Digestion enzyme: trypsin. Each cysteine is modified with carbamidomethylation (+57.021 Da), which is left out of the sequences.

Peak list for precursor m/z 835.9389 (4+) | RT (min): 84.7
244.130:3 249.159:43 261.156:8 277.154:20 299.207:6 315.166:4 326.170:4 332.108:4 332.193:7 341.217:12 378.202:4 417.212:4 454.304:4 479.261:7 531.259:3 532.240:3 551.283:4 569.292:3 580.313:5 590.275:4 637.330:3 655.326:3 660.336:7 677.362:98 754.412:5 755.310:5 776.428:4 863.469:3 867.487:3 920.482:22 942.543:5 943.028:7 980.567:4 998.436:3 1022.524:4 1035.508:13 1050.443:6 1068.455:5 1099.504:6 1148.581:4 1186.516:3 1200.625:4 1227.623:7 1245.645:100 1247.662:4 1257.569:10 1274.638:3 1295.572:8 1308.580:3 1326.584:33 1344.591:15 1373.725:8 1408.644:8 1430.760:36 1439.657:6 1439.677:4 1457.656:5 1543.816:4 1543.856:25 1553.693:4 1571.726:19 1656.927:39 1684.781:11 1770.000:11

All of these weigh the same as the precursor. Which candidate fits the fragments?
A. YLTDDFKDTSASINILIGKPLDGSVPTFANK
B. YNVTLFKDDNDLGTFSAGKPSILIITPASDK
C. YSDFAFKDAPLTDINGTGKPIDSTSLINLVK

Answer: A (YLTDDFKDTSASINILIGKPLDGSVPTFANK).

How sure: firm
Assignments: 261.156 = y2; 332.193 = y3; 479.261 = y4; 580.313 = y5; 677.362 = y6; 776.428 = y7; 863.469 = y8; 920.482 = y9; 1035.508 = y10; 1148.581 = y11; 1245.645 = y12; 1373.725 = y13; 1430.760 = y14; 1543.856 = y15; 1656.927 = y16; 1770.000 = y17; 942.543 = y18^2; 277.154 = b2; 378.202 = b3; 755.310 = b6; 998.436 = b8; 1099.504 = b9; 1186.516 = b10; 1257.569 = b11; 1344.591 = b12; 1457.656 = b13; 1571.726 = b14; 1684.781 = b15; 244.130 = y2-NH3; 315.166 = y3-NH3; 660.336 = y6-NH3; 1227.623 = y12-H2O; 1326.584 = b12-H2O; 1439.677 = b13-H2O; 1553.693 = b14-H2O; 1274.638 = b24-NH3^2; 249.159 = a2; 299.207 = int IGK; 326.170 = int PLD; 332.108 = int TDD; 341.217 = int INI; 417.212 = int PTFA; 454.304 = int INIL; 531.259 = int PTFAN; 569.292 = int PLDGSV